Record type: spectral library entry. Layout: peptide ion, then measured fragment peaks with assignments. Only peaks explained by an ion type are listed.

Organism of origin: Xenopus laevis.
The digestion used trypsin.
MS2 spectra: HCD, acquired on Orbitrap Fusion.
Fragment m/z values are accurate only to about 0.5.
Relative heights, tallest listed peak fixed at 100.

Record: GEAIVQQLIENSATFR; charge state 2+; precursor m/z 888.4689
Masse 157.1, Int. 20 "y1-H2O"; Masse 175.0, Int. 27 "y1";
Masse 187.0, Int. 44 "b2"; Masse 258.1, Int. 100 "b3";
Masse 343.2, Int. 41 "a4"; Masse 371.1, Int. 38 "b4";
Masse 442.3, Int. 19 "a5"; Masse 470.3, Int. 24 "b5";
Masse 581.3, Int. 19 "y5 or b6-NH3"; Masse 695.2, Int. 50 "y6";
Masse 726.5, Int. 19 "b7"; Masse 807.4, Int. 20 "y7-NH3";
Masse 824.3, Int. 64 "y7"; Masse 825.3, Int. 32 "y7 isotope";
Masse 937.5, Int. 74 "y8"; Masse 938.4, Int. 39 "y8 isotope";
Masse 1050.5, Int. 55 "y9"; Masse 1051.5, Int. 46 "y9 isotope";
Masse 1178.6, Int. 47 "y10"; Masse 1289.7, Int. 21 "y11-NH3";
Masse 1306.6, Int. 67 "y11"; Masse 1307.6, Int. 63 "y11 isotope";
Masse 1405.7, Int. 54 "y12"; Masse 1406.7, Int. 48 "y12 isotope"
How sure: 0.99

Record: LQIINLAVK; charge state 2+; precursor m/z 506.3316
Masse 147.1, Int. 26 "y1"; Masse 228.1, Int. 15 "y2-H2O";
Masse 242.1, Int. 84 "b2"; Masse 246.1, Int. 20 "y2";
Masse 299.2, Int. 19 "y3-H2O"; Masse 317.2, Int. 18 "y3";
Masse 355.2, Int. 11 "b3"; Masse 430.3, Int. 13 "y4";
Masse 544.3, Int. 30 "y5"; Masse 657.4, Int. 47 "y6";
Masse 658.4, Int. 24 "y6 isotope"; Masse 770.4, Int. 100 "y7";
Masse 881.5, Int. 21 "y8-NH3"; Masse 882.5, Int. 14 "y8-NH3 isotope";
Masse 898.6, Int. 11 "y8"; Masse 899.5, Int. 8 "y8 isotope"
How sure: 0.99

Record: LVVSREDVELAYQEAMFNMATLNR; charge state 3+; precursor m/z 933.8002
Masse 136.1, Int. 100 "imm. Y"; Masse 175.1, Int. 30 "y1";
Masse 185.2, Int. 25 "a2"; Masse 213.2, Int. 23 "b2";
Masse 503.2, Int. 60 "y4"; Masse 514.2, Int. 27 "b9 2+";
Masse 574.3, Int. 31 "y5"; Masse 705.4, Int. 28 "y6";
Masse 816.5, Int. 37 "b14 2+"; Masse 819.3, Int. 46 "y7";
Masse 820.3, Int. 24 "y7 isotope"; Masse 966.4, Int. 77 "y8";
Masse 967.4, Int. 40 "y8 isotope"; Masse 1027.6, Int. 73 "b9";
Masse 1028.6, Int. 34 "b9 isotope"; Masse 1097.5, Int. 42 "y9";
Masse 1140.6, Int. 41 "b10"; Masse 1168.5, Int. 52 "y10";
Masse 1169.6, Int. 38 "y10 isotope"; Masse 1211.7, Int. 87 "b11";
Masse 1212.7, Int. 59 "b11 isotope"; Masse 1297.5, Int. 56 "y11";
Masse 1298.5, Int. 30 "y11 isotope"
How sure: 0.99